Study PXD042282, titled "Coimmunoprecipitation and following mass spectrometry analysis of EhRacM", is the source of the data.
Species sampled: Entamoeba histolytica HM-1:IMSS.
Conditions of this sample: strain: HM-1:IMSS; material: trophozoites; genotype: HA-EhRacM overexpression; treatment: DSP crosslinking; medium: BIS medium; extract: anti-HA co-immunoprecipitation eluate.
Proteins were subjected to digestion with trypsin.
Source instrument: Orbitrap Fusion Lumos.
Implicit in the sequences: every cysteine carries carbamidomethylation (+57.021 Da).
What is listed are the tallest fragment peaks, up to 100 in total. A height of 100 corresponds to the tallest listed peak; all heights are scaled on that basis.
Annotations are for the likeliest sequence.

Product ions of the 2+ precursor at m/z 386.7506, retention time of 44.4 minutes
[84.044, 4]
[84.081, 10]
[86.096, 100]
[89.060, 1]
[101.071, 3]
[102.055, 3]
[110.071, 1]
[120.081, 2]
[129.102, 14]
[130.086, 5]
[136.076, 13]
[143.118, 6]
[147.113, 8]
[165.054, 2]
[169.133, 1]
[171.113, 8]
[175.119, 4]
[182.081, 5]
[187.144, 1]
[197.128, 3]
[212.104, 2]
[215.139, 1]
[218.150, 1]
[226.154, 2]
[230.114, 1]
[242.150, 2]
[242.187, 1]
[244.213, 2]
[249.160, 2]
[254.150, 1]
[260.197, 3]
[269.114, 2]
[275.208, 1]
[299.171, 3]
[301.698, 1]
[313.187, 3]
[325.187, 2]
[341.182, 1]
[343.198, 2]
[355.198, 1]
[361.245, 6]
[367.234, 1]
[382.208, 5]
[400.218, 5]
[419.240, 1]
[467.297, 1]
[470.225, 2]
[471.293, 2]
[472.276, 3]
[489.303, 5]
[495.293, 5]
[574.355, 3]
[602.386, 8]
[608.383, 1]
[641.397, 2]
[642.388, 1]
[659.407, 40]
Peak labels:
86.096 → imm. L/I
659.407 → y6
129.102 → y1-18
84.081 → imm. K-17
171.113 → b2
147.113 → y1
602.386 → y5
143.118 → a2
361.245 → y3
130.086 → y1-17
495.293 → b5-18
489.303 → y4
400.218 → GLQT internal
84.044 → imm. Q-17
472.276 → y4-17
299.171 → GLQ internal
197.128 → TI-18 internal
101.071 → imm. Q
260.197 → y2
641.397 → y6-18
212.104 → QT-18 internal
242.150 → LQ internal
471.293 → y4-18
325.187 → LQT-18 internal
343.198 → LQT internal
187.144 → TI-28 internal
242.187 → y2-18
642.388 → y6-17
230.114 → QT internal
215.139 → TI internal
301.698 → y5^2
Call: LGLQTIK
Estimated confidence: confident, 99%
Elemental formula: C35H65N9O10; Calculated mass: 771.4854 Da; Error: +1.6 ppm; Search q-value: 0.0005; Protein: ADP-ribosylation factor (EHI_073470, C4LXL1); Order taken from the database: none